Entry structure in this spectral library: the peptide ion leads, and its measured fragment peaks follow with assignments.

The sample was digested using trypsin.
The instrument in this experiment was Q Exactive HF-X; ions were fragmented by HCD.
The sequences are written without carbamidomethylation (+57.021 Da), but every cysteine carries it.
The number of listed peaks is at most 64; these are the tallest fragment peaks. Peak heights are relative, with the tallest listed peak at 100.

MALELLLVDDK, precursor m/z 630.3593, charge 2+
102.057 24 imm E
104.055 38 imm M
120.083 71
129.104 17 y1-H2O
130.070 18
136.078 22
155.084 23
171.116 17
172.110 20
173.095 46
175.093 61 a2
175.121 33
182.095 29
183.152 17
200.106 26
200.142 40
201.090 31
203.088 84 b2
228.138 25
232.143 16
243.137 32
262.144 22 y2
277.124 17
299.175 21
300.918 16
315.135 25
316.173 30 b3
347.174 20
356.223 16 internal LEL
372.635 23
377.172 26 y3
389.222 14
392.245 16
458.210 20
460.259 15
476.240 33 y4
489.283 29
500.258 21
517.287 16
562.937 14
563.272 38
563.606 17
573.345 24
578.740 15
589.326 39 y5
591.792 17
618.327 22
620.847 31
621.366 20
623.959 25
624.294 32
624.622 16
702.413 41 y6
730.334 15
730.842 22
783.483 100
815.497 53 y7
843.905 15
844.402 24
912.529 20
944.543 44 y8
1057.633 38 y9
1059.599 36
1128.658 21 y10
Confidence: high

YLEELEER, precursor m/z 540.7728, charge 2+
102.057 1 imm E
117.067 2
119.051 2
120.083 1
127.052 1
136.078 100 imm Y
145.063 2
158.095 3 y1-NH3
173.131 1
175.122 12 y1
202.085 1
215.142 3 internal LE-CO
217.158 1
230.081 3
232.144 10
241.085 1 internal EE-H2O
243.137 4 internal LE
249.163 85 a2
259.096 3 internal EE
273.652 1 y4++
277.159 21 b2
287.138 1 y2-NH3
300.954 2
304.166 15 y2
326.173 1
345.229 8
354.171 2 internal LEE-H2O
372.183 3 internal LEE
374.135 2
398.173 1
406.204 3 b3
408.119 1
426.136 1
433.211 10 y3
436.114 1
453.139 1
454.133 2
455.130 1
471.154 2
492.300 19
493.302 20
546.297 17 y4
570.232 1
591.370 4
592.373 8
657.332 3 y5-H2O
675.340 26 y5
705.413 3
706.417 7
768.350 1
786.373 10 y6-H2O
804.385 92 y6
820.443 2
821.444 6
831.428 1
917.469 20 y7
935.487 3
Confidence: high

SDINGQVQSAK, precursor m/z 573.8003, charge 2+
101.073 2 imm Q
110.073 4
115.052 4
129.104 6 y1-H2O
130.089 3 y1-NH3
131.083 3
147.115 7 y1
157.063 16
175.074 17 a2
183.116 5
186.090 2 internal GQ
201.126 15 y2-NH3
203.069 35 b2
209.108 4
218.153 4 y2
226.122 2
228.137 2 internal IN
229.122 15 internal DI
248.118 2
270.148 6
285.160 2 internal ING
288.160 3 a3
288.206 4
292.145 2
298.143 2 b3-H2O
300.936 4
301.118 6
305.187 21 y3
310.153 4
316.155 9 b3
375.119 2
384.171 2
396.194 2
400.191 4 internal DING
402.183 9
413.174 2 b4-NH3
414.206 2
415.236 6 y4-H2O
416.220 6
431.184 6
433.247 17 y4
464.253 2 y9-NH3++
473.222 6
501.219 2
521.281 2 y10-H2O++
528.257 3
532.317 21 y5
546.273 3
547.289 2
556.261 5
565.284 2 prec-NH3++
598.257 2 b6-NH3
616.268 2
643.347 2 y6-NH3
660.378 7 y6
700.378 4 y7-NH3
715.335 2
717.399 58 y7
814.418 6 y8-NH3
815.401 6
832.428 100
903.464 3
927.502 2 y9-NH3
945.514 20
Confidence: high